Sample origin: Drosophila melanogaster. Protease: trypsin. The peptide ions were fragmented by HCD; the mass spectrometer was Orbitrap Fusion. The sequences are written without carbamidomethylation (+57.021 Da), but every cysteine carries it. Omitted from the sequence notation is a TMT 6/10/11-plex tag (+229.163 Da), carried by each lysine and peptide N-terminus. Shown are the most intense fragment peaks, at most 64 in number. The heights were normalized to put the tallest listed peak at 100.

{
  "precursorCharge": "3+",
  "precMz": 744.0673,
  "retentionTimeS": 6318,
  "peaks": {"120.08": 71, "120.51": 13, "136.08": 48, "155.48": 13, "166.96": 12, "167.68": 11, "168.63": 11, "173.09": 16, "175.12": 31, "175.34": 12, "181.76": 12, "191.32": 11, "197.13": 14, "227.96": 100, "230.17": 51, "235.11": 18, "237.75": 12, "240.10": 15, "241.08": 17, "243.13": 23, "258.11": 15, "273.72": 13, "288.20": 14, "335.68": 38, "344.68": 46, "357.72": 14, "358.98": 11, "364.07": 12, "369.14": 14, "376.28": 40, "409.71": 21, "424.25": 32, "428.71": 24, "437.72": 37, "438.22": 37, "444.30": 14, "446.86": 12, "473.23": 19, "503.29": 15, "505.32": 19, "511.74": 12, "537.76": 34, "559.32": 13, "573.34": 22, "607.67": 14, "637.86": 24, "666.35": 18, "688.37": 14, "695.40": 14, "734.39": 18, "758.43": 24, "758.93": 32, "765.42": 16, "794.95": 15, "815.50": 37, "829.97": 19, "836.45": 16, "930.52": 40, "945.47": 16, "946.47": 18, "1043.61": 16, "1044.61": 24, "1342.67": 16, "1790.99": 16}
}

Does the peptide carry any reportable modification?
No modifications to list.

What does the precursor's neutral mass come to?
Subtract 1.00728 from the m/z and multiply the result by 3: 2229.180 Da.

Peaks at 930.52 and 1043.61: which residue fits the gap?
Peak-to-peak difference 113.09; matches leucine or isoleucine (L/I), residue mass 113.08.

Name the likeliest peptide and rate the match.
* GHYTEGAELIDSVLEVLR (99%)

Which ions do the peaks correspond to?
  136.08 immonium Y
  175.12 y1
  230.17 whole tag
  240.10 internal EGA-18
  258.11 internal EGA
  288.20 y2
  335.68 b4-18^2
  344.68 b4^2
  424.25 b2
  428.71 b6-18^2
  437.72 b6^2
  438.22 b6^2 isotope
  473.23 b7^2
  537.76 b8^2
  559.32 a3
  688.37 b4
  815.50 y7
  930.52 y8
  945.47 b7
  946.47 b7 isotope
  1043.61 y9

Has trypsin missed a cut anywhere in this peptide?
No missed cleavages.

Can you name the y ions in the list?
y1, y2, y7, y8 and y9.

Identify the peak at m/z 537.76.
m/z 537.76 is labelled b8^2, which refers to the first 8 residues (GHYTEGAE), charge 2+.

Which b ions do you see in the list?
b2, b4, b6, b7 and b8.